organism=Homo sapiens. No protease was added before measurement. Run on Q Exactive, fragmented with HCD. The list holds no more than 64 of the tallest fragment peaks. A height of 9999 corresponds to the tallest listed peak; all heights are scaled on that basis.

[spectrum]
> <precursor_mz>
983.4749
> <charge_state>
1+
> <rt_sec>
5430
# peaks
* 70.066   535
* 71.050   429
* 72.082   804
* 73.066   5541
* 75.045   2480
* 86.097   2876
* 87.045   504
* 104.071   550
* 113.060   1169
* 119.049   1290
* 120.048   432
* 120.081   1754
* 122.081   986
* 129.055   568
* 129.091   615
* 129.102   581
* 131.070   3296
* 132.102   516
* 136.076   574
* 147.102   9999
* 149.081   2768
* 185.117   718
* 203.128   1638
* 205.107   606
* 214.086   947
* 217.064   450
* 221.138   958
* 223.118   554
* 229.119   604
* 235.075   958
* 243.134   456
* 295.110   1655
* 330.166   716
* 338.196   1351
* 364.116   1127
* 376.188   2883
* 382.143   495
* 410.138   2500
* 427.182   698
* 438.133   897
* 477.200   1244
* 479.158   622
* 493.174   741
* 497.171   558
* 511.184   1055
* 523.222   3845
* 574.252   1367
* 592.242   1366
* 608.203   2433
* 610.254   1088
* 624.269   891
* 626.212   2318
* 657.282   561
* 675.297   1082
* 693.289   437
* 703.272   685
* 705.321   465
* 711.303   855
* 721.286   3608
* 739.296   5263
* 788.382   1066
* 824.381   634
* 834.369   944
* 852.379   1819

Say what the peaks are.
* 739.296 = b(6)
* 523.222 = b(4)
* 721.286 = b(6)-H2O
* 376.188 = b(3)
* 86.097 = immonium L/I
* 410.138 = internal DFM(ox)
* 852.379 = b(7)
* 120.081 = immonium F
* 592.242 = b(5)-H2O
* 477.200 = internal M(ox)SEI
* 364.116 = internal M(ox)SE
* 610.254 = b(5)
* 675.297 = b(6)-CH4SO
* 788.382 = b(7)-CH4SO
* 511.184 = internal FM(ox)SE
* 834.369 = b(7)-H2O
* 711.303 = a(6)
* 330.166 = internal SEI
* 824.381 = a(7)
* 229.119 = b(2)
* 497.171 = internal DFM(ox)S
* 132.102 = y(1)
* 382.143 = internal FM(ox)S

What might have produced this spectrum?
IDFM(ox)SEIL
Certainty: 98%

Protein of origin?
Condensin complex subunit 2 (NCAPH, Q15003), residues 134 to 141.

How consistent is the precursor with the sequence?
The calculated m/z comes out at 983.4754, for an error of -0.5 ppm.

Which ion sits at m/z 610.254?
m/z 610.254 corresponds to b(5), i.e. the first 5 residues (IDFMS), charge 1+.